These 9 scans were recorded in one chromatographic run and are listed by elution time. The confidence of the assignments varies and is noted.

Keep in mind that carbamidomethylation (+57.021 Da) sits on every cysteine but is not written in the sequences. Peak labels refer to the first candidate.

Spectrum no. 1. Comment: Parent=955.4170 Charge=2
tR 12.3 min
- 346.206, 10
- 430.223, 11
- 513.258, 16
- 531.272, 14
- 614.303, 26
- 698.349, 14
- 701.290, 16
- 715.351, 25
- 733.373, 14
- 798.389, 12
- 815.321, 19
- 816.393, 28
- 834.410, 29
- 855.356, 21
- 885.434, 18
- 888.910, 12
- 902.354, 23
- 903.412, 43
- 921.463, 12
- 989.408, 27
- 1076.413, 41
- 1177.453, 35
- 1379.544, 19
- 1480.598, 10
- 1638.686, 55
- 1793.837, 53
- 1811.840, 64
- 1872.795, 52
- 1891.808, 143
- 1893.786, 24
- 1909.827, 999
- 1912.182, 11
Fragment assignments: y4 346.206, y7 +S(+79.97)ST 701.290, y8 +N 815.321, y9 +S 902.354, y10 +S 989.408, y11 +S 1076.413, y12 +T 1177.453, y14 +TT 1379.544, y15 +T 1480.598, y17 +SA 1638.686, y18^2 +A 855.356, b5 430.223, b6 +T 531.272, b8 +TT 733.373, b9 +T 834.410, b10 +S 921.463, b6-H2O 513.258, b7-H2O 614.303, b8-H2O 715.351, b9-H2O 816.393, precursor 1909.827
Peptide candidates: {"SLASATTTTSSSNS(+79.97)STAAGK": 0.45, "SLASATTTTSSSNSS(+79.97)TAAGK": 0.35, "SLASATTTTSSSNSST(+79.97)AAGK": 0.15}
The doubt is over which residue is modified.
Neutral mass: 1908.819 Da

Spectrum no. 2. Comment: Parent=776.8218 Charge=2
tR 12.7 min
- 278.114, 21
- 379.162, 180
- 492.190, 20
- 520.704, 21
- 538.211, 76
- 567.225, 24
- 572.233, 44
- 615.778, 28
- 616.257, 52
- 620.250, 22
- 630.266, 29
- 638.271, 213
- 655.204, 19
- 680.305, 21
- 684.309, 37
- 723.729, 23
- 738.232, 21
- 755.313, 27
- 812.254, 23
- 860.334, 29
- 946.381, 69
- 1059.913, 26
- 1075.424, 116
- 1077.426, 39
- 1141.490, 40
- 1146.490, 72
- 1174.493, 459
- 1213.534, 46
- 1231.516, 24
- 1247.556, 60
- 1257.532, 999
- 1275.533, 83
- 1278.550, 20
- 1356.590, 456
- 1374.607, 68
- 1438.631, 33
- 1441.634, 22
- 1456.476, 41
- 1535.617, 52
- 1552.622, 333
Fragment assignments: y2 +VC 278.114, y3 +T 379.162, b9 946.381, b10 +E 1075.424, b10^2 538.211, b11 +V 1174.493, b12 +T 1275.533, b12^2 638.271, b13 +V 1374.607, b12-H2O 1257.532, b13-H2O 1356.590, a11 1146.490
Peptide candidates: {"SGASDRNEEEVTVC": 0.75}
Neutral mass: 1551.629 Da

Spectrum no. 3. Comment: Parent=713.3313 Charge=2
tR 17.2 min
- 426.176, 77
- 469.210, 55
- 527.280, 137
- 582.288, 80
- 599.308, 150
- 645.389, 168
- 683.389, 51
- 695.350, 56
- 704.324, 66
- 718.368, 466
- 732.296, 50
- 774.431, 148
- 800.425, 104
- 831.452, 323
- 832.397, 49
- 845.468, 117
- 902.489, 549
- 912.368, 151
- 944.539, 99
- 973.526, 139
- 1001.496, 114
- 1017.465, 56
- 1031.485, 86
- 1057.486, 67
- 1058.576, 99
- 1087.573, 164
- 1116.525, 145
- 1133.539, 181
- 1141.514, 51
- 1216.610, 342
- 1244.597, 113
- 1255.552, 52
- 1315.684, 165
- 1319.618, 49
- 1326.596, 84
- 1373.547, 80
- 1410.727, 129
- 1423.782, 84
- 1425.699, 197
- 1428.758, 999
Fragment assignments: y7 912.368, y9 +TK 1141.514, y10 +N 1255.552, y11 +A 1326.596, b9 1001.496, b10 +D 1116.525, b11 +Q 1244.597, precursor-H2O^2 704.324
Peptide candidates: {"VANTKPQDFDQY": 0.90}
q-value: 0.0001
Neutral mass: 1424.648 Da

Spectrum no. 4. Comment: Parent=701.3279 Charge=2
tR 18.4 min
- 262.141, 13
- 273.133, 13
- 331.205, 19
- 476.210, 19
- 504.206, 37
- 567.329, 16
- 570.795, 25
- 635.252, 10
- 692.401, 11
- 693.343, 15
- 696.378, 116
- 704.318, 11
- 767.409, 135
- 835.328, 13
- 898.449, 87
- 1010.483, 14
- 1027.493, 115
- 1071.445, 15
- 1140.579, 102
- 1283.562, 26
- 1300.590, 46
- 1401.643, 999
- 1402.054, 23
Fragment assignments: y3 +GVR 331.205, y5 +HV 567.329, y6 +E 696.378, y7 +A 767.409, y8 +M 898.449, y9 +E 1027.493, y10 +L 1140.579, y10^2 570.795, y11 +C 1300.590, b4 504.206, b5 +M 635.252, b7 +AE 835.328, b9 +HV 1071.445, y9-NH3 1010.483, y11-NH3 1283.562, a4 476.210, precursor 1401.643
Peptide candidates: {"TCLEMAEHVGVR": 0.99}
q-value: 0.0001
Neutral mass: 1400.641 Da

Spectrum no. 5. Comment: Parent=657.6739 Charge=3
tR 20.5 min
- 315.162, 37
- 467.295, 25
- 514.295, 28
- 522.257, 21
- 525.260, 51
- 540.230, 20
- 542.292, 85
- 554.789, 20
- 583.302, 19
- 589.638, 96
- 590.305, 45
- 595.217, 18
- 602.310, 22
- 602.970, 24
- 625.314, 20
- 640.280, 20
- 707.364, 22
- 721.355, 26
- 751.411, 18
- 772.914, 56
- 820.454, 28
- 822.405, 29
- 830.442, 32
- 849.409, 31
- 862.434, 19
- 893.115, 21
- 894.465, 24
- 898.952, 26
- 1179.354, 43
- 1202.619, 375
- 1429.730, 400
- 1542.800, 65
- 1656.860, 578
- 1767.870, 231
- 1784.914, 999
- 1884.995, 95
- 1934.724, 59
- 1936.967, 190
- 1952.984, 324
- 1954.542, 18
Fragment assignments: y7 849.409, y10 +PQK 1202.619, y12 +NL 1429.730, y13 +L 1542.800, y14 +N 1656.860, y15 +Q 1784.914, b3 +SVQ 315.162, b5 +NL 542.292, y15-NH3 1767.870, b5-NH3 525.260, b7-H2O 751.411, a5 514.295, internal LPQK 467.295
Peptide candidates: {"SVQNLNLPQKPQQDFSK": 0.85}
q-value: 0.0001
Neutral mass: 1970.000 Da

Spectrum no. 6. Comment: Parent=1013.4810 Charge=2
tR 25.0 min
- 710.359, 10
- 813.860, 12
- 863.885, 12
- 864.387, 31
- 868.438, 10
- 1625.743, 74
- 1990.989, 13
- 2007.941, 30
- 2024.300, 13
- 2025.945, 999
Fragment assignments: y6 710.359, y8 +SA 868.438, y15 1625.743, y16^2 +T 863.885
Peptide candidates: {"ISVTPTDNDSQSASVTFEK": 0.60}
Neutral mass: 2024.947 Da

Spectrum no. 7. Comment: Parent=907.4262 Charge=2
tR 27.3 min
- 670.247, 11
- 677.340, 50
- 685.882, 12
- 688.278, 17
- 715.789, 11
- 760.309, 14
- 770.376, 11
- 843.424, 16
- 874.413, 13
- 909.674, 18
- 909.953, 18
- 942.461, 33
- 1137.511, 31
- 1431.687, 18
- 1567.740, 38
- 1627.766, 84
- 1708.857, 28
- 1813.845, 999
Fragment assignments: y6 677.340, y9 +GAH 942.461, y16 1627.766, b7 688.278, b12 1137.511, b16 1567.740, precursor 1813.845
Peptide candidates: {"ADSGLDEAIGAHPPVHPM": 0.90}
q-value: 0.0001
Neutral mass: 1812.838 Da

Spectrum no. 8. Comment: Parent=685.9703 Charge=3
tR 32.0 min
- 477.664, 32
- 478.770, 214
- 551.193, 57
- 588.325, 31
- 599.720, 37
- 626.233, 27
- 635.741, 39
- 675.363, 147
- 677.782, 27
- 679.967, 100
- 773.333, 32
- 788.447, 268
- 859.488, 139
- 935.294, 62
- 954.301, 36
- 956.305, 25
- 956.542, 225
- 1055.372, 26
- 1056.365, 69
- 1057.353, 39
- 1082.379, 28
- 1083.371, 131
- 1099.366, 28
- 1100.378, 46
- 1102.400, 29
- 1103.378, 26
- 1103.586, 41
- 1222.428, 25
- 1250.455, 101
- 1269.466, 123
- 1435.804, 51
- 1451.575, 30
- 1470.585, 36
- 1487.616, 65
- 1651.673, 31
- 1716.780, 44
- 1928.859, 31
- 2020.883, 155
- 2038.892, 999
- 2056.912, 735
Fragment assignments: y5 588.325, y6 +S 675.363, y7 +I 788.447, y8 +A 859.488, y9 +P 956.542, y9^2 478.770, y13 1487.616, b9 1100.378, y13-NH3 1470.585, b8-H2O 935.294, b9-H2O 1082.379, b11-H2O 1250.455, b13-NH3 1451.575, precursor-H2O^3 679.967
Peptide candidates: {"EPLQTSEDFPAISQAEIK plus an iron(III) ion in place of three protons (+52.911 Da), site not determined": 0.40}
Neutral mass: 2054.889 Da

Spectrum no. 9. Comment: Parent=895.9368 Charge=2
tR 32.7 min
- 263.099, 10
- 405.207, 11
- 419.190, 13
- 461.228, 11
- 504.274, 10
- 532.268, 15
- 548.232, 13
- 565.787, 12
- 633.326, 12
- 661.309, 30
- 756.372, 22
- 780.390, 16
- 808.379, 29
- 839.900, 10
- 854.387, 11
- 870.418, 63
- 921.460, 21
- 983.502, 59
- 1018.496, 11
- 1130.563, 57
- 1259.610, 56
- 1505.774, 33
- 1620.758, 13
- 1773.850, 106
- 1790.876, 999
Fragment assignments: y7 756.372, y8 +N 870.418, y9 +L 983.502, y10 +F 1130.563, y10^2 565.787, y11 +E 1259.610, y13 +FV 1505.774, y14 +D 1620.758, b5 532.268, b6 +E 661.309, b7 +F 808.379, b8 +L 921.460, b9-NH3 1018.496, a7 780.390, precursor 1790.876, internal GDFV 419.190
Peptide candidates: {"IGDFVEFLNTNAGTHR": 0.90}
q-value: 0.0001
Neutral mass: 1789.859 Da

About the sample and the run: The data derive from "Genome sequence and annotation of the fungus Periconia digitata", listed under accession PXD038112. Origin (species): Periconia digitata. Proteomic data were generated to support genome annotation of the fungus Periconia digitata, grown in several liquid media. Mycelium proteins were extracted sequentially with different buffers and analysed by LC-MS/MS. Conditions of this sample: strain: Y3 (CNCM I-4278); material: mycelium. The peptides result from digestion with trypsin. Measured on timsTOF Pro.